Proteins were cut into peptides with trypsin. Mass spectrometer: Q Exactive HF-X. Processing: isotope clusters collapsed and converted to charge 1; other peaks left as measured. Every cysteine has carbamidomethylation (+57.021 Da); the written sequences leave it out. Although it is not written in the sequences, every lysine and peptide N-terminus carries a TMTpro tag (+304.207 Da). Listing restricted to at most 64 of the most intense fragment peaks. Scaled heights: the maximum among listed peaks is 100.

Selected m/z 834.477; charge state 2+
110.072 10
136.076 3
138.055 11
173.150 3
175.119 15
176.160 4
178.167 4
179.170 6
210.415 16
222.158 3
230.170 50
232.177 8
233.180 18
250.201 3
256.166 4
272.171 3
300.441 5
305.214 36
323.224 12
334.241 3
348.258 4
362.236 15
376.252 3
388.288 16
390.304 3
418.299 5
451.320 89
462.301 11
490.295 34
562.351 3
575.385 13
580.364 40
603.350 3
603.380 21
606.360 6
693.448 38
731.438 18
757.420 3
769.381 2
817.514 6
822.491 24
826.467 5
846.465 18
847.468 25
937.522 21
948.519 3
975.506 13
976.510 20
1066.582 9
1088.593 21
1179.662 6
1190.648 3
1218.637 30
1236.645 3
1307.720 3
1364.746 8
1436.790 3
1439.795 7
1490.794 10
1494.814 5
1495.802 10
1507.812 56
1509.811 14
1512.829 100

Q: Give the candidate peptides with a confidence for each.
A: GQLQDELEK
How sure: high, 99%

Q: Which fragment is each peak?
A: 305.214 -> cleaved tag; 334.241 -> a1; 362.236 -> b1; 451.320 -> y1; 462.301 -> a2; 490.295 -> b2; 562.351 -> y2-H2O; 575.385 -> a3; 580.364 -> y2; 603.380 -> b3; 693.448 -> y3; 731.438 -> b4; 822.491 -> y4; 846.465 -> b5; 937.522 -> y5; 975.506 -> b6; 1088.593 -> b7

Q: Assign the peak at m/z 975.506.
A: The identity of the m/z 975.506 peak is b6: the first 6 residues (GQLQDE), charge 1+.

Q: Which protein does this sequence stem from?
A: ELKS/Rab6-interacting/CAST family member 1 (ERC1, Q8IUD2), residues 1070 to 1078.

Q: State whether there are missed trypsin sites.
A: No missed sites.

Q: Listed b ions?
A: b1, b2, b3, b4, b5, b6 and b7.